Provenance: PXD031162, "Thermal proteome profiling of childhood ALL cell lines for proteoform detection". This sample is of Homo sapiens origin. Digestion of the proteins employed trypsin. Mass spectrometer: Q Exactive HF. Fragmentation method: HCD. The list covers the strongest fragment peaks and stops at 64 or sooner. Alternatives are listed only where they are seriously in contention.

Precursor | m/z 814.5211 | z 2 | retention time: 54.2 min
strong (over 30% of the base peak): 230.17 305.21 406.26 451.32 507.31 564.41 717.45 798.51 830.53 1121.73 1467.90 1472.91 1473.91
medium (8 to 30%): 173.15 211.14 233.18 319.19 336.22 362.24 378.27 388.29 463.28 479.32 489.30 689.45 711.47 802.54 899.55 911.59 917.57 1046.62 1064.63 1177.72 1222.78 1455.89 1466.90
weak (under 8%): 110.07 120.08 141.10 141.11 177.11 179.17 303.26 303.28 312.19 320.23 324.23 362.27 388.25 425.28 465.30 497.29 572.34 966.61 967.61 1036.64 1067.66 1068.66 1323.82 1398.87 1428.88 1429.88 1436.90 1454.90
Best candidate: [TMTpro]-TTPLLSFLK[TMTpro]
Assignment confidence: 99%
Modifications: a TMTpro tag on the N-terminus and a TMTpro tag on K9
Calculated monoisotopic mass: 1627.0206 Da
Error: +4.3 ppm
Backbone bonds with an ion: 7 of 8
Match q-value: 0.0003
From protein: Regulator of nonsense transcripts 3B (UPF3B, Q9BZI7)
Position in protein: 197-205
Interpreted peaks: 451.32 -> y1 | 564.41 -> y2 | 711.47 -> y3 | 798.51 -> y4 | 911.59 -> y5 | 1121.73 -> y7 | 1222.78 -> y8 | 406.26 -> b1 | 507.31 -> b2 | 717.45 -> b4 | 830.53 -> b5 | 917.57 -> b6 | 1064.63 -> b7 | 1177.72 -> b8 | 489.30 -> b2-18 | 899.55 -> b6-18 | 1046.62 -> b7-18 | 378.27 -> a1 | 479.32 -> a2 | 689.45 -> a4 | 802.54 -> a5 | 1036.64 -> a7 | 211.14 -> PL internal | 312.19 -> TPL internal | 324.23 -> PLL internal | 425.28 -> TPLL internal | 120.08 -> immonium F | 305.21 -> whole tag